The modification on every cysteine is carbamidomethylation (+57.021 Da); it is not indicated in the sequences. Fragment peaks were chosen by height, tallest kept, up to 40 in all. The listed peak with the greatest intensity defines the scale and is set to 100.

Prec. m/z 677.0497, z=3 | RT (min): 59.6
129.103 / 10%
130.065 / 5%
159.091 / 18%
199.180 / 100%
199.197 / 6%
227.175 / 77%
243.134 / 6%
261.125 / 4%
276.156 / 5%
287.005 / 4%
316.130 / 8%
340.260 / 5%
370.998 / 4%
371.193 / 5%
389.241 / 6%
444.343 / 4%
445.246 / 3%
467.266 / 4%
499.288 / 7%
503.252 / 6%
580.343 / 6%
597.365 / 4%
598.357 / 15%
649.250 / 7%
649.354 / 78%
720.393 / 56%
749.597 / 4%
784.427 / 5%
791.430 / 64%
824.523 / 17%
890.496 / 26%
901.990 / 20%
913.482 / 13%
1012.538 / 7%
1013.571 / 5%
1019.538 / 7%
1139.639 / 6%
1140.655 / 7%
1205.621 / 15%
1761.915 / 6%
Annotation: y2+ +EK (276.156) | y3+ +I (389.241) | y5+ +PY (649.354) | y6+ +A (720.393) | y7+ +A (791.430) | y8+ +V (890.496) | y9+ +E (1019.538) | y10+ +W (1205.621) | y15++ (901.990) | b2+ +LL (227.175) | b3+ +L (340.260) | b5+ +EQ (597.365) | b7+ +KV (824.523) | b9+ +WE (1139.639) | y1-H2O+ (129.103) | a2+ (199.180) | internal-LE (243.134) | internal-PY (261.125) | internal-WE (316.130) | internal-LEQ (371.193) | internal-APYI (445.246) | internal-LEQK (499.288) | internal-PYIE (503.252) | Imm-W (159.091)
Proposed sequence: LLLEQKVWEVAAPYIEK (0.99)
Modifications: none | Chemical formula: C97H153N21O26 | Theoretical neutral mass: 2028.1296 Da | Intensity explained: 85% | Protein: Histidine ammonia-lyase (HAL, P42357)

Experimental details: The origin of the sample is Homo sapiens. Proteins were cut into peptides with trypsin. The spectra were recorded with HCD fragmentation.